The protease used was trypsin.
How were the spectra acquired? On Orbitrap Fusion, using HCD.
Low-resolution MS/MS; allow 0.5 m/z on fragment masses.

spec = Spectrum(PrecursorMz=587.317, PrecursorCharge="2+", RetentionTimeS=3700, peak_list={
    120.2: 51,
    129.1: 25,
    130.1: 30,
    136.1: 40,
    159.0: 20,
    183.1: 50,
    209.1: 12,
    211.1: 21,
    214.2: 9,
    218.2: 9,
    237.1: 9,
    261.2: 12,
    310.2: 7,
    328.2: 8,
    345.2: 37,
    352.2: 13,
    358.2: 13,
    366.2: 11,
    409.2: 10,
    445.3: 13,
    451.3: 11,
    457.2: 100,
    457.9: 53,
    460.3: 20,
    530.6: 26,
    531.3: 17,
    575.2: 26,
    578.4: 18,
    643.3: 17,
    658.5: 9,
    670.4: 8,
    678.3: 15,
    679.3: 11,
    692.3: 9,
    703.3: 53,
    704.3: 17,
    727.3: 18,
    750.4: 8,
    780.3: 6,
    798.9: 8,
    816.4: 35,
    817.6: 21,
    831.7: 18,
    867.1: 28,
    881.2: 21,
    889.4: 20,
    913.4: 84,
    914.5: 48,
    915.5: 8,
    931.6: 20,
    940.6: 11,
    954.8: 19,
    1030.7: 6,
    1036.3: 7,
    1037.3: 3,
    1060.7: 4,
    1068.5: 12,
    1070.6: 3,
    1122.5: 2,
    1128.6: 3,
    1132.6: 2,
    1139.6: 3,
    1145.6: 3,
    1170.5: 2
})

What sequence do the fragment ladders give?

Precursor at m/z 587.317 and 2+, hence neutral mass 1172.619 Da.

From a start of water plus a proton (19.018), the y ions read from the C-terminal end:
y ion 345.2: +326.2 = a gap consistent with Y + Y
y ion 460.3: +115.1 = D
y ion 575.2: +114.9 = D
y ion 703.3: +128.1 = K/Q
y ion 816.4: +113.1 = L/I
y ion 913.4: +97.0 = P
y ion 1060.7: +147.3 = F
Delta mass, final y ion to intact peptide (MH+): 112.9 = a gap consistent with L/I

For the b series, read from the N-terminus and start from a proton (1.007):
b2 261.2: +260.2 = a gap, perhaps E + M, or F + L/I, or L/I + M(+15.99), or P + Y
b3 358.2: +97.0 = P

What the steps support is [gap 112.9]FPL(K/Q)DD[gap 326.2]; they leave the rest open. Read L as L or I.

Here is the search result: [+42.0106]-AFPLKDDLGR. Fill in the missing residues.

[+42.0106]-A accounts for the 112.9 gap (calc. 113.048).
LGR accounts for the 326.2 gap (calc. 326.207).
Peptide mass: 1172.619 Da (calculated).

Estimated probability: 0.99
Peaks accounted for:
| m/z | ion |
|---|---|
| 457.2 | y(8)^2 |
| 913.4 | y(8) |
| 703.3 | y(6) |
| 120.2 | imm(F) |
| 914.5 | y(8) M+1 |
| 345.2 | y(3) |
| 816.4 | y(7) |
| 575.2 | y(5) |
| 817.6 | y(7) M+1 |
| 460.3 | y(4) |
| 578.4 | parent-H2O^2 |
| 704.3 | y(6) M+1 |
| 358.2 | b(3) |
| 352.2 | y(6)^2 |
| 261.2 | b(2) |
| 214.2 | y(2)-H2O |
| 328.2 | y(3)-NH3 |
| 1060.7 | y(9) |